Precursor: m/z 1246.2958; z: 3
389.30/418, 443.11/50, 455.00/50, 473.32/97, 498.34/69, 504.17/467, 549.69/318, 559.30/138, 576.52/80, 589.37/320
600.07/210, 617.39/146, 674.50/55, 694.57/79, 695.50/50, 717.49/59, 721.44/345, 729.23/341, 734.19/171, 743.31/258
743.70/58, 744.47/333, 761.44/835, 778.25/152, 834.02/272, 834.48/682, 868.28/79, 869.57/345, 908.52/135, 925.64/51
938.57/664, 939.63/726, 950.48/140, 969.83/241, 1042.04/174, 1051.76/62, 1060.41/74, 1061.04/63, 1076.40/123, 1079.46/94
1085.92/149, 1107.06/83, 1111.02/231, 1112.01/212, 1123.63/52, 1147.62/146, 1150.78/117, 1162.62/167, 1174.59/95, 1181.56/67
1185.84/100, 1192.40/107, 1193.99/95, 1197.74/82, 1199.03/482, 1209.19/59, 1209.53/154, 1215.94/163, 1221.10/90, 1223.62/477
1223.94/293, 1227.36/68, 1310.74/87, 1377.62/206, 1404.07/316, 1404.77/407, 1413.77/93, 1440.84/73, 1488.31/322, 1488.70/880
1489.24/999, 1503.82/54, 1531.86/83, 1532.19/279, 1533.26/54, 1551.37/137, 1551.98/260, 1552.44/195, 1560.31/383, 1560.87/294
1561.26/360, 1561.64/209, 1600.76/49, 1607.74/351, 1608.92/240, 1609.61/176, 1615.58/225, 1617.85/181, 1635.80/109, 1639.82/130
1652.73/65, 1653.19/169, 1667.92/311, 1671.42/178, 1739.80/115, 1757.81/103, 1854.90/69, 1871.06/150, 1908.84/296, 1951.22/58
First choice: DVFAALGSPAPATGASGQASELAPSTADSAVPPAPAKTEK with an M+1 precursor [50%] or DVFAALGSPAPATGASGQ(deam)ASELAPSTADSAVPPAPAKTEK [25%]
A deamidated peptide is hard to tell from a heavier isotope of the unmodified one.
Annotation (best match):
* 504.17 = b5
* 559.30 = y5-NH3
* 576.52 = y5
* 589.37 = a6
* 600.07 = b13 2+
* 617.39 = b6
* 674.50 = b7
* 743.31 = b8-H2O
* 744.47 = y7
* 761.44 = b8
* 834.02 = y17 2+
* 869.57 = y18 2+
* 938.57 = y9
* 1174.59 = y38 3+
* 1310.74 = y13
* 1404.07 = y30 2+
* 1413.77 = b16
* 1488.70 = y32 2+
* 1531.86 = y33 2+
* 1551.37 = y34-H2O 2+
* 1560.31 = y34 2+
* 1671.42 = b37-H2O 2+

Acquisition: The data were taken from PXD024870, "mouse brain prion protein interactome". In terms of species, the sample is from Mus musculus. Conditions of this sample: material: brain; genotype: wild type; treatment: formaldehyde perfusion crosslinking; extract: PrP co-immunoprecipitate (D18 antibody). The proteins underwent trypsin digestion. For these measurements the instrument was Orbitrap Fusion ETD and fragmentation was done by CID. Fragment tolerance: 0.5 m/z.